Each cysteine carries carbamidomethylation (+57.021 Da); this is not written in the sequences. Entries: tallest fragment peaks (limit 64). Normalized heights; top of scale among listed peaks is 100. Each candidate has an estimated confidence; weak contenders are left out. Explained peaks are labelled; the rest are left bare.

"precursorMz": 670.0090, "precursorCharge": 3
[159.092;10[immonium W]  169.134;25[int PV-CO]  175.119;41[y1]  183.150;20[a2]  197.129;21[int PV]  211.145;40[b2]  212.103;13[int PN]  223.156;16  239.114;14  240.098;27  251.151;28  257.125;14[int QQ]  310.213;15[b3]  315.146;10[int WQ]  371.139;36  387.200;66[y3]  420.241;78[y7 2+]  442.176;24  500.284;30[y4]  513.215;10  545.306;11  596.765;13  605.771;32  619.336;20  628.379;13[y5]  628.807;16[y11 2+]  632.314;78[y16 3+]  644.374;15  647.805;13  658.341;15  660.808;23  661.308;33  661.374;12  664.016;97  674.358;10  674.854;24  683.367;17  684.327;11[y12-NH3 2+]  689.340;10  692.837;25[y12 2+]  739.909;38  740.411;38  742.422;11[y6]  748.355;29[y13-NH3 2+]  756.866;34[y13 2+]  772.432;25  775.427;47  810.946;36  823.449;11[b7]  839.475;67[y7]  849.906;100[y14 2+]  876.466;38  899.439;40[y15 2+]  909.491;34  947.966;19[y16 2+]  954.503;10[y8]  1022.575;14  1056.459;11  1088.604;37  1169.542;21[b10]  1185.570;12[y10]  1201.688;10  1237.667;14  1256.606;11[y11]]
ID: LPVWQQACADPNKIPDR - 99%
Formula: C88H138N26O26S
Calculated mass: 2006.9996 Da
Mass error: +2.8 ppm
Explained intensity: 51%
Bonds covered: 14 of 16
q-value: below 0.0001
Stretches of unproven order: C8-A9, P15-D16

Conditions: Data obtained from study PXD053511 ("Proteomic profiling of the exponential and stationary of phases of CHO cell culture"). Source species: Cricetulus griseus. A non-antibody-producing CHO-K1GS cell line was grown in shake flasks to compare the proteome of exponential and stationary growth phases. Cells were harvested at 96 h (exponential, n = 4 flasks) and at 168 h (stationary, n = 4 flasks) after seeding. Conditions of this sample: strain: CHO-K1GS (non-antibody producing); material: cell pellet; medium: CD FortiCHO with 4 mM L-glutamine; treatment: cycloheximide before harvest; dose: 100 µg/ml for 5 min; time: 96 h (exponential phase). Digested with trypsin. Peptides were fragmented with HCD and the spectra were recorded on Orbitrap Eclipse.